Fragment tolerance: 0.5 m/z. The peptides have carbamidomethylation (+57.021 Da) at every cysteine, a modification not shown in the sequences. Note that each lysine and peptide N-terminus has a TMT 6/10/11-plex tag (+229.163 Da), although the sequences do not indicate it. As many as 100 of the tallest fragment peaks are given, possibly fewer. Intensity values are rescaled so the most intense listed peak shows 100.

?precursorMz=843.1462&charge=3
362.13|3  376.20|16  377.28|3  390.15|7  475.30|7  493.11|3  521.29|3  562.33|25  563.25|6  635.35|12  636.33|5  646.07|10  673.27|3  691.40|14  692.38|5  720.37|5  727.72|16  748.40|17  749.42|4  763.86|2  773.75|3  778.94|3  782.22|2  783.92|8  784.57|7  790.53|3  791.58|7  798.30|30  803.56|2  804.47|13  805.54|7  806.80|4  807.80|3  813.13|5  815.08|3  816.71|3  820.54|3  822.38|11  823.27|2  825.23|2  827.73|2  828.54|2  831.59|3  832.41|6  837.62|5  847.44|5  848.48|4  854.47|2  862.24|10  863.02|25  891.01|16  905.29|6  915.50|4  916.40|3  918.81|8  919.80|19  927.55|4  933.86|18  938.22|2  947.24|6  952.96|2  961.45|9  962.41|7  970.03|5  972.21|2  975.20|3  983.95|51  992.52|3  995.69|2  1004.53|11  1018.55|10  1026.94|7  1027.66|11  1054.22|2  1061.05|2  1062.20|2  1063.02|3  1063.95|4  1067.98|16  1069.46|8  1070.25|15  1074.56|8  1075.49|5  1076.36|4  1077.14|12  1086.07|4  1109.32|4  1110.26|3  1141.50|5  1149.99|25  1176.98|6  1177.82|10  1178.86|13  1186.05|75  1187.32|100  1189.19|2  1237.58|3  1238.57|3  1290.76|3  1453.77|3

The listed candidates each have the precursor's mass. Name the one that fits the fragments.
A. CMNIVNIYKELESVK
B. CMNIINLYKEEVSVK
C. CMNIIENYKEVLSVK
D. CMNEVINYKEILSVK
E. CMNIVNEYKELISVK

A.

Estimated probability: 0.99
Assignments: 376.20 (y(1)+) | 377.28 (y(1)+ M+1) | 390.15 (b(1)+) | 475.30 (y(2)+) | 521.29 (b(2)+) | 562.33 (y(3)+) | 563.25 (y(3)+ M+1) | 635.35 (b(3)+) | 636.33 (b(3)+ M+1) | 646.07 (y(7)++) | 691.40 (y(4)+) | 692.38 (y(4)+ M+1) | 727.72 (y(8)++) | 748.40 (b(4)+) | 749.42 (b(4)+ M+1) | 783.92 (y(9)++) | 798.30 (b(9)++) | 804.47 (y(5)+) | 805.54 (y(5)+ M+1) | 847.44 (b(5)+) | 862.24 (b(10)++) | 891.01 (y(11)++) | 915.50 (y(6)-H2O+) | 916.40 (y(6)-H2O+ M+1) | 947.24 (y(12)++) | 961.45 (b(6)+) | 962.41 (b(6)+ M+1) | 983.95 (b(12)++) | 1004.53 (y(13)++) | 1067.98 (b(14)-H2O++ or b(14)-NH3++) | 1074.56 (b(7)+) | 1075.49 (b(7)+ M+1) | 1237.58 (b(8)+) | 1238.57 (b(8)+ M+1) | 1290.76 (y(7)+) | 1453.77 (y(8)+)